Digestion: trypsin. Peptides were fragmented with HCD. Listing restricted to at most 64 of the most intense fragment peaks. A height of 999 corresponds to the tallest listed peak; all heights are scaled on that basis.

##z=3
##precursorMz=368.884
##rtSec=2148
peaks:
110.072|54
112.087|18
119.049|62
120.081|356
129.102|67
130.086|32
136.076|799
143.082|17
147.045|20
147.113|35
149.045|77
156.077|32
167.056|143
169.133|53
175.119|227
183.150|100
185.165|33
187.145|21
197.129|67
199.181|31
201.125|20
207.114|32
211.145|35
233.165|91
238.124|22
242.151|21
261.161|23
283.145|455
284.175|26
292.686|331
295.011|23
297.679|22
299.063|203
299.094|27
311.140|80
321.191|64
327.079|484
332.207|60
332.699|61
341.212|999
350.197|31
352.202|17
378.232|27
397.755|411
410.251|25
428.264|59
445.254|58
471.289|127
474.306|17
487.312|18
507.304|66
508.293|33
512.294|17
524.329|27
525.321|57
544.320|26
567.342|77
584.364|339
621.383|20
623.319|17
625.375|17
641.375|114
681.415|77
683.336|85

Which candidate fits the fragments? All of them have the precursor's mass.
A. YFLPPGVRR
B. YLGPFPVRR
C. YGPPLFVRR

A fits best. Matched ions (b and y): 9 for A, 2 for B and 2 for C.

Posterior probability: 99%
Labelled peaks:
112.087: immonium R-NH3
120.081: immonium F
136.076: immonium Y
175.119: y1
183.150: internal LP-CO
211.145: internal LP
233.165: internal FL-CO
261.161: internal FL
283.145: a2
284.175: y5-NH3++
292.686: y5++
311.140: b2
332.699: y6-NH3++
341.212: y6++
397.755: y7++
410.251: internal PGVR
471.289: y8++
487.312: y4
507.304: internal PPGVR
567.342: y5-NH3
584.364: y5
681.415: y6